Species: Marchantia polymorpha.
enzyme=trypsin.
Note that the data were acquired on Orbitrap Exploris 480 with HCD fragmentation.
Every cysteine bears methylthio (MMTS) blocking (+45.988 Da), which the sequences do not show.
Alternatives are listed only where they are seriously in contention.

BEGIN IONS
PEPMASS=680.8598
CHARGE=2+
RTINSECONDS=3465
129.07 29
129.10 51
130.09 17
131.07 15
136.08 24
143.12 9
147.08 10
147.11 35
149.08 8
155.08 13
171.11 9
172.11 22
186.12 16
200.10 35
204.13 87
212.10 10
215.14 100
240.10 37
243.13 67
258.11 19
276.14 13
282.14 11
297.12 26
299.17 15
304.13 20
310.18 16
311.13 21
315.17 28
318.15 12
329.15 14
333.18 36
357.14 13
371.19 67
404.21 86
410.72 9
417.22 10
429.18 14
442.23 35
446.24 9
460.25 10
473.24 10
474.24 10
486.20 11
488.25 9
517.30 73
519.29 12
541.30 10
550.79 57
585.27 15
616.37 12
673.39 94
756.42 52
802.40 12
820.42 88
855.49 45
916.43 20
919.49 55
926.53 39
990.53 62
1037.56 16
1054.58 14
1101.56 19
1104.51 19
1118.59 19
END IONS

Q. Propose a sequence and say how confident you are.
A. LEQAVM(ox)GVIAEGK [99%]

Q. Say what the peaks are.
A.
147.11 → y1
204.13 → y2
333.18 → y3
404.21 → y4
517.30 → y5
616.37 → y6
673.39 → y7
820.42 → y8
410.72 → y8 2+
919.49 → y9
460.25 → y9 2+
990.53 → y10
1118.59 → y11
243.13 → b2
371.19 → b3
442.23 → b4
541.30 → b5
129.10 → y1-H2O
130.09 → y1-NH3
186.12 → y2-H2O
315.17 → y3-H2O
756.42 → y8-CH4SO
855.49 → y9-CH4SO
926.53 → y10-CH4SO
1054.58 → y11-CH4SO
1101.56 → y11-NH3
550.79 → y11-H2O 2+
215.14 → a2
143.12 → internal-AV-CO
171.11 → internal-AV
172.11 → internal-QA-CO
200.10 → internal-QA
240.10 → internal-EQ-H2O
258.11 → internal-EQ
299.17 → internal-QAV
304.13 → internal-VM(ox)G
311.13 → internal-EQA-H2O
318.15 → internal-AVM(ox)
329.15 → internal-EQA
417.22 → internal-M(ox)GVI

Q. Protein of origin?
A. Isopropylmalate dehydrogenase-like domain-containing protein (AXG93_1913s1520, A0A176WIK8), residues 353 to 365.

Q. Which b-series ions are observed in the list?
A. b2, b3, b4 and b5.

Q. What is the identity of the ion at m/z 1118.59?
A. The peak at m/z 1118.59 is y11: the last 11 residues (QAVMGVIAEGK), charge 1+.

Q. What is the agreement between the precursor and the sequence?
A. Expected m/z 680.8607; deviation -1.3 ppm.